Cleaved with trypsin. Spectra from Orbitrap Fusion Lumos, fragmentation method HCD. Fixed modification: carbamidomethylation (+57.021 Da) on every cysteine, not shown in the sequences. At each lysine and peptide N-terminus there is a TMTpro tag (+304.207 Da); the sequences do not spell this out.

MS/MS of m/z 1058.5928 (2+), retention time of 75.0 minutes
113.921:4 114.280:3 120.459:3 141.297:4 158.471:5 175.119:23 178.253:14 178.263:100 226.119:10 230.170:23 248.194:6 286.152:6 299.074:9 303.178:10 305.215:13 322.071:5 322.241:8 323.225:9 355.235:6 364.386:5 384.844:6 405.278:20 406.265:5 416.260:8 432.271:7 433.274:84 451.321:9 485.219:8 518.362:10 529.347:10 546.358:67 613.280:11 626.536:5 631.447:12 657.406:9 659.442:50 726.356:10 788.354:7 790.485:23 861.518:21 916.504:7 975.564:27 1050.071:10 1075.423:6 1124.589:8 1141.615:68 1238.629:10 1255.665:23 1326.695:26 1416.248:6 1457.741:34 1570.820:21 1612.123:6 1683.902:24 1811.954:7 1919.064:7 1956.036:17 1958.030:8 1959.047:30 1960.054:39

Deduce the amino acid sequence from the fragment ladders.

Precursor neutral mass is 2115.171 Da (m/z 1058.5928, charge state 2+).

For the y series, read from the C-terminus and start from water plus a proton (19.018):
y1 175.119: +156.101 = R
y2 303.178: +128.059 = Q
y3 416.260: +113.082 = L/I
y4 529.347: +113.087 = L/I
y5 657.406: +128.059 = Q
y7 916.504: +259.098 = a mass that would fit C(+57.02) + V, or M + Q
y9 1141.615: +225.111 = a mass that would fit P + Q
y10 1255.665: +114.050 = N
y11 1326.695: +71.030 = A
y12 1457.741: +131.046 = M
y13 1570.820: +113.079 = L/I
y14 1683.902: +113.082 = L/I
Going from the last y ion to the whole peptide (MH+): 432.28 = Q with the terminal +304.21

b series, reading in from the N-terminus, initial value a proton (1.007):
b1 433.274: +432.267 = Q with the terminal +304.21
b2 546.358: +113.084 = L/I
b3 659.442: +113.084 = L/I
b4 790.485: +131.043 = M
b5 861.518: +71.033 = A
b6 975.564: +114.046 = N

Combined: QLLMAN<225.111><259.098>QLLQR. These steps give only the mass of each gap. Any L could be I.

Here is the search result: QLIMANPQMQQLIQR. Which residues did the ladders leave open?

225.111 = PQ (calculated 225.111)
259.098 = MQ (calculated 259.099)
Whole peptide: calculated 2115.162 Da, measured 2115.171.

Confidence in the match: 0.99
Fragment annotation:
y1: 175.12
internal PQ: 226.12
y2-NH3: 286.15
y2: 303.18
whole tag: 305.22
internal QLI: 355.24
a1: 405.28
y3: 416.26
b1: 433.27
internal PQMQ: 485.22
a2: 518.36
y4: 529.35
b2: 546.36
internal PQMQQ: 613.28
a3: 631.45
y5: 657.41
b3: 659.44
b4: 790.49
b5: 861.52
y7: 916.50
b6: 975.56
prec-NH3++: 1050.07
y9-NH3: 1124.59
y9: 1141.62
y10-NH3: 1238.63
y10: 1255.67
y11: 1326.70
y12: 1457.74
y13: 1570.82
y14: 1683.90